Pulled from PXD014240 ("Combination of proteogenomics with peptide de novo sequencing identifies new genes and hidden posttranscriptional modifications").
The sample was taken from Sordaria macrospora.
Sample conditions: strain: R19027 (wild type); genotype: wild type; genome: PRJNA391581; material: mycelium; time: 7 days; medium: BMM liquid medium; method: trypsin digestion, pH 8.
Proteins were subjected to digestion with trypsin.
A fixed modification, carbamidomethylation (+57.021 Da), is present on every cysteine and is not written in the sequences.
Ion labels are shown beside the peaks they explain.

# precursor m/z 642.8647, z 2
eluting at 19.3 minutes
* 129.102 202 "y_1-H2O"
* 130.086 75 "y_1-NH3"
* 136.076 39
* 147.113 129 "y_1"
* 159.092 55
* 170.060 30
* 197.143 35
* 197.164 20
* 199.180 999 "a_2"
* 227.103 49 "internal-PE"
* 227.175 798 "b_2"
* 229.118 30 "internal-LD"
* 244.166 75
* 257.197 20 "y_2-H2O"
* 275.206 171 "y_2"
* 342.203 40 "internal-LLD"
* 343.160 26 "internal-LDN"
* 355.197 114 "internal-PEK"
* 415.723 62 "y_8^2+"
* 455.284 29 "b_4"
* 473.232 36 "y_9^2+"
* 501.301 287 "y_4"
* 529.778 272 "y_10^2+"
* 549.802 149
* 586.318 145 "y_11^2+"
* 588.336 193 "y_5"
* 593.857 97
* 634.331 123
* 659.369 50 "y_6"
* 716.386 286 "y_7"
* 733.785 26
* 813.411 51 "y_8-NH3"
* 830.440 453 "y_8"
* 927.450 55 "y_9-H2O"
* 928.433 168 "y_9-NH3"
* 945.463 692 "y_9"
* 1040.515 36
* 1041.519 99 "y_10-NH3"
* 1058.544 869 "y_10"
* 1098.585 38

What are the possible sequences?
LLLDNGASPEKK (99%)

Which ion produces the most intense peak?
m/z 199.180 = a_2; the first 2 residues (LL), charge 1+, minus CO.

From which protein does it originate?
Dilute domain-containing protein (SMACR_02498, A0A8S8ZHZ0), residues 235 to 246.

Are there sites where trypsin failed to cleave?
1, namely after K11.